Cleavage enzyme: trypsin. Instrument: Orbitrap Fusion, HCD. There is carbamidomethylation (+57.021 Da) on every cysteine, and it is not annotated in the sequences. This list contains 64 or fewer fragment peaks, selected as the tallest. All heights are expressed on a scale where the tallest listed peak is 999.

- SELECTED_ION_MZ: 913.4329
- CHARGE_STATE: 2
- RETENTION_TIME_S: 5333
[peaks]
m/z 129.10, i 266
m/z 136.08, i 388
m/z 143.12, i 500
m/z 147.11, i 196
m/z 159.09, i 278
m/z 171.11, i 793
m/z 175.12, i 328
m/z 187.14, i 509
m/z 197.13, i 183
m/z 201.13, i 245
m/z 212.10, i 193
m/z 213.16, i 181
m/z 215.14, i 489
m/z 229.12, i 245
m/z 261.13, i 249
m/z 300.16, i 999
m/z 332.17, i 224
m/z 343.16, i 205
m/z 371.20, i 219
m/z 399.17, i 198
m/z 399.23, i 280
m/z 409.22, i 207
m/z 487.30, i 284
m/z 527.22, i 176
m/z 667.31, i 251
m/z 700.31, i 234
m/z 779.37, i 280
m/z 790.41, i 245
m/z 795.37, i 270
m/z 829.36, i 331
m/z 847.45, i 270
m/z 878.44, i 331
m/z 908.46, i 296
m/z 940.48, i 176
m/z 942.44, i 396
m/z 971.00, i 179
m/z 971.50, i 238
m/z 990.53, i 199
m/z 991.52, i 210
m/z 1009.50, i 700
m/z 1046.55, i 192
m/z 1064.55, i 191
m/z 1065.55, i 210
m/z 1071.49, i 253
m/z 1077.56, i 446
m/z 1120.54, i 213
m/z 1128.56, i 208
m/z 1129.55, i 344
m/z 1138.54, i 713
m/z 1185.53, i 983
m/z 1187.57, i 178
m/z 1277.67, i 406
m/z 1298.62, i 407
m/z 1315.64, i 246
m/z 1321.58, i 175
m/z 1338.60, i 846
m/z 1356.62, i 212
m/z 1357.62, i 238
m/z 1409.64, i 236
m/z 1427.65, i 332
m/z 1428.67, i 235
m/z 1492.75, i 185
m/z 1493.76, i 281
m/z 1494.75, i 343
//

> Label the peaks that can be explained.
143.12 [a2]; 159.09 [Imm-W]; 171.11 [b2]; 175.12 [y1]; 300.16 [b3]; 371.20 [internal-LQE]; 399.23 [b4]; 409.22 [y3]; 667.31 [y5]; 795.37 [y6]; 908.46 [y7]; 1009.50 [y8]; 1120.54 [y9-H2O]; 1138.54 [y9]; 1338.60 [y10-H2O]; 1356.62 [y10]; 1357.62 [y10 M+1]; 1409.64 [y11-H2O]; 1427.65 [y11]

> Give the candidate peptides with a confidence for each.
AVEVAW[Dioxidation]ETLQEEFSR [highly likely, 90%]

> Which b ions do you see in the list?
b2, b3 and b4.

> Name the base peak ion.
Peak m/z 300.16 -> b3: the first 3 residues (AVE), charge 1+.